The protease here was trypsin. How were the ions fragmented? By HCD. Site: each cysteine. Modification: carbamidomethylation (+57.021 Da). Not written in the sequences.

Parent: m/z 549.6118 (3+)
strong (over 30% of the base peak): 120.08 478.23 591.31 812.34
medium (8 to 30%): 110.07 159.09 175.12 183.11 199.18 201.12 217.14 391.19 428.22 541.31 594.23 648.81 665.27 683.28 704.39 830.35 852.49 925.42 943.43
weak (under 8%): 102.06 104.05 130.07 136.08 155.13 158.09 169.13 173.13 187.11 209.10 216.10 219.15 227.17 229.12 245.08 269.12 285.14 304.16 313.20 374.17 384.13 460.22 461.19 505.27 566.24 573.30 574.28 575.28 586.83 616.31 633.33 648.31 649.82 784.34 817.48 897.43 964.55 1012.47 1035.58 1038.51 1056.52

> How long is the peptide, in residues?
Residue count: 14.

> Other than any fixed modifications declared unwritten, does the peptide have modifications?
Affirmative: deamidation on Q1.

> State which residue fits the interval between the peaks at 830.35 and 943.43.
The observed gap, 113.08, agrees with the residue mass of leucine or isoleucine (L/I), 113.08.

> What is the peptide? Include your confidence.
Q(deam)VMDHAFLLLSSER [near certain, 99%]

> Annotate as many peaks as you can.
y1: 175.12
y2: 304.16
y3: 391.19
y4: 478.23
y5: 591.31
y6: 704.39
y7: 817.48
y8: 964.55
y9: 1035.58
y10(2+): 586.83
b2: 229.12
b6: 683.28
b7: 830.35
b8: 943.43
b9: 1056.52
y1-17: 158.09
y3-17: 374.17
y4-18: 460.22
y5-18: 573.30
y5-17: 574.28
b5-18: 594.23
b6-18: 665.27
b7-18: 812.34
b8-18: 925.42
b9-18: 1038.51
a1: 102.06
a2: 201.12
int LL-28: 199.18
int HA: 209.10
int LL: 227.17
int MDH: 384.13
immonium M: 104.05
immonium H: 110.07
immonium F: 120.08

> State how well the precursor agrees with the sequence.
With a calculated m/z of 549.6117, the error comes to +0.1 ppm.

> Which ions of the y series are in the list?
y1, y2, y3, y4, y5, y6, y7, y8, y9 and y10.

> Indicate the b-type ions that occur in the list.
b2, b6, b7, b8 and b9.

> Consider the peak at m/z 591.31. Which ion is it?
The peak at m/z 591.31 is y5: the last 5 residues (LSSER), charge 1+.